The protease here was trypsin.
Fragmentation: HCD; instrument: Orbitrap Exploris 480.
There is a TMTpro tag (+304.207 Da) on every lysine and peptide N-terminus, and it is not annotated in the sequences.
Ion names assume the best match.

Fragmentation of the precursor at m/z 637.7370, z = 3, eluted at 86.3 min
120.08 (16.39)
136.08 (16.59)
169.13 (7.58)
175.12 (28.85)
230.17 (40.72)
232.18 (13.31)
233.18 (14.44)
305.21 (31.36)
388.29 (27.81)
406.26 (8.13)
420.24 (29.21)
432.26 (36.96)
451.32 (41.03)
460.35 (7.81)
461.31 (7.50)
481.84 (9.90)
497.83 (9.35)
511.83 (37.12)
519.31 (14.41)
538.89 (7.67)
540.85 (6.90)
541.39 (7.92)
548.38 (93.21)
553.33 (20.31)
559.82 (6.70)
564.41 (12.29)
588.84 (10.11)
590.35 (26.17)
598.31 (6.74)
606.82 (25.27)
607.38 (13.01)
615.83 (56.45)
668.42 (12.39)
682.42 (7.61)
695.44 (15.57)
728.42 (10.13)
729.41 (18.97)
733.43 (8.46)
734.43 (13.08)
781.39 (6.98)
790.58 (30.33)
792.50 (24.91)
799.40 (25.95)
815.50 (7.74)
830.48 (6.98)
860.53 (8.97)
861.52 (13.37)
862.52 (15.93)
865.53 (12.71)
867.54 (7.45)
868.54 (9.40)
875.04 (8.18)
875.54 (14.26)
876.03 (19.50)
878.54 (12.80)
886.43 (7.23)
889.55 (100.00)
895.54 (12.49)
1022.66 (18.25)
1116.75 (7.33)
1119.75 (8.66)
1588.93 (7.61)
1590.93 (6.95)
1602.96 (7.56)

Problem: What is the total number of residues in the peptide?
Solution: Its length is 9 residues.

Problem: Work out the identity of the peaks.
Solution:
451.32 y1 +K
548.38 y2 +P
695.44 y3 +F
792.50 y4 +P
889.55 y5 +P
420.24 b1 +D
519.31 b2 +V
590.35 b3 +A
1022.66 b4 +K
511.83 b4++
682.42 b7++ +PPF
120.08 immonium F
305.21 intact tag

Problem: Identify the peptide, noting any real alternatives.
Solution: DVAKPPFPK
Probability: 99%

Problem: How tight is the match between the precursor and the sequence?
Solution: Compared with the calculated m/z (637.7343), the error amounts to +4.2 ppm.

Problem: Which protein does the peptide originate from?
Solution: GDNF-inducible zinc finger protein 1 (Gzf1, Q4VBD9), residues 210 to 218.

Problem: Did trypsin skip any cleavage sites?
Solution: No missed sites.